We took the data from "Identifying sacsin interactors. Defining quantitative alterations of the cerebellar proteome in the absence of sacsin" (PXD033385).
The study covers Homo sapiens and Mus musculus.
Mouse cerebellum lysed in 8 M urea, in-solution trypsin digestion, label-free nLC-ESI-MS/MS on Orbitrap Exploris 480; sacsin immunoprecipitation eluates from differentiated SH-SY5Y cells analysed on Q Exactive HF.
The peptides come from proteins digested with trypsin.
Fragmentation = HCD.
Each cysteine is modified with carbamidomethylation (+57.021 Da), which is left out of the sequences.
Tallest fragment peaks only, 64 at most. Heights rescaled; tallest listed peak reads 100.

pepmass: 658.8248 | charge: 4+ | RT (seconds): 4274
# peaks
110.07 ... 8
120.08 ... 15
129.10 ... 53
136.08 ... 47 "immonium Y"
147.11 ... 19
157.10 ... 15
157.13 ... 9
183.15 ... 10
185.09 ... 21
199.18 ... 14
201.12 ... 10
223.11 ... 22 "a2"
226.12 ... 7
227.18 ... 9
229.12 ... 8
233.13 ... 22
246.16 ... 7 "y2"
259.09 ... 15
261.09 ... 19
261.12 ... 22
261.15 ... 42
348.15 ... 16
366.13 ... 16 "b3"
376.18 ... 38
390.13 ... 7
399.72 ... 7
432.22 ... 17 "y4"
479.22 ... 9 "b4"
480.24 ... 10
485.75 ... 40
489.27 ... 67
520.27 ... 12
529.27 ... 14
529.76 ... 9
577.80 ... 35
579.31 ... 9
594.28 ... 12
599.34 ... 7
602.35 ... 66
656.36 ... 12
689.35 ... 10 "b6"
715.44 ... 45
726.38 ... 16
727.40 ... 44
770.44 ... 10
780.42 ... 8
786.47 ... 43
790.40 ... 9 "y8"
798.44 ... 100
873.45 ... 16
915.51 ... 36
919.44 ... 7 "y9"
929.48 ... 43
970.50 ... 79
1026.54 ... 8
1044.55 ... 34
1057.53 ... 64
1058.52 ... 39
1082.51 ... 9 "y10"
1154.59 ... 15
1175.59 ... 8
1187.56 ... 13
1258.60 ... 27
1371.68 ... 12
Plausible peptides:
#1 SYDLLPIENDVYKYETSGIGEAR [probable, 90%]
Modified residues: none
Formula: C117H178N28O41
Calculated monoisotopic mass: 2631.2704 Da
Share of listed intensity explained: 10%
Taxon: Homo sapiens
Precursor neutral mass: 2631.270 Da
Specificity: one end was not made by the enzyme